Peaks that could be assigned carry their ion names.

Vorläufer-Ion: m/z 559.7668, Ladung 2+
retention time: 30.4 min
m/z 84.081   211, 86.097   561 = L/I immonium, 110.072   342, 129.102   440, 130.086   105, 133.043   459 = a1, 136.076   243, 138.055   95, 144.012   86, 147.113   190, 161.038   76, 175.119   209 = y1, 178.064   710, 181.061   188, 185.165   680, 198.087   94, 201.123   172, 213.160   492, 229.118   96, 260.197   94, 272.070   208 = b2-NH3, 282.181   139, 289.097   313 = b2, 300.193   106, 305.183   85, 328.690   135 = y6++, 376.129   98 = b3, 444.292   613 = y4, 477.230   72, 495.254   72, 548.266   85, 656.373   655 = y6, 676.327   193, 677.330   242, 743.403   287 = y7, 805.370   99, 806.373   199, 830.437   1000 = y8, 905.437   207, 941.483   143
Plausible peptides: {"C(cam)QSSPDGVLR": "confident"}
Chemical formula: C44H75N15O17S | Error: +0.4 ppm | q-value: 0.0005 | Protein match: ABC transmembrane type-1 domain-containing protein (DPMN_022706, A0A9D4NKT4) | Organism: Dreissena polymorpha
Probably co-isolated: VLVEGAAGDASK (2+), giving 147.113 [y1] | 213.160 [b2] | 305.183 [y3] | 477.230 [y5] | 548.266 [y6] | 676.327 [y8] | 805.370 [y9]

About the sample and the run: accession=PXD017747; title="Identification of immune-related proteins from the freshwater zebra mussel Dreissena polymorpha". Organism of origin: Dreissena polymorpha. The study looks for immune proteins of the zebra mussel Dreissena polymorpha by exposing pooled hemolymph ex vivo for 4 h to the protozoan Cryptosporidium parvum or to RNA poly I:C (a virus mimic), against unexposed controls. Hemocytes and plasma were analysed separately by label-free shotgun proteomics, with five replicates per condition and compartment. Enzyme used for proteolysis: trypsin. Acquired on Q Exactive HF.